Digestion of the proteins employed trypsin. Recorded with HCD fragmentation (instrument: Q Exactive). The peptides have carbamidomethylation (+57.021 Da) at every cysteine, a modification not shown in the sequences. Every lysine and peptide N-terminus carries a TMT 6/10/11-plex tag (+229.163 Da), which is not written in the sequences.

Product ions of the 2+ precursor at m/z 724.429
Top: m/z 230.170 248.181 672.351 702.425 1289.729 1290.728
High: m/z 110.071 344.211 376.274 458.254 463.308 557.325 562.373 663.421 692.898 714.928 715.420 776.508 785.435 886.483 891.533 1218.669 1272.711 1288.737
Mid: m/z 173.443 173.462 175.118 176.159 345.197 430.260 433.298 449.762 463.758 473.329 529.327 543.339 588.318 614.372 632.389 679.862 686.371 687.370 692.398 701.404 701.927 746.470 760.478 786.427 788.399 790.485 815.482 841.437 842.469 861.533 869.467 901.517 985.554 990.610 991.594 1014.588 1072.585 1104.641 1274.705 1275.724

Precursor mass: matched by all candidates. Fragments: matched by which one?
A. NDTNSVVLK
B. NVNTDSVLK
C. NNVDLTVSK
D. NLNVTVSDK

C, sequence NNVDLTVSK.

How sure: very strong, 99%
Interpreted peaks:
m/z 376.274: y1
m/z 463.308: y2
m/z 562.373: y3
m/z 663.421: y4
m/z 776.508: y5
m/z 891.533: y6
m/z 990.610: y7
m/z 1104.641: y8
m/z 344.211: b1
m/z 458.254: b2
m/z 557.325: b3
m/z 672.351: b4
m/z 785.435: b5
m/z 886.483: b6
m/z 985.554: b7
m/z 1072.585: b8
m/z 869.467: b6-NH3
m/z 430.260: a2
m/z 529.327: a3
m/z 715.420: p-H2O++
m/z 230.170: tag ion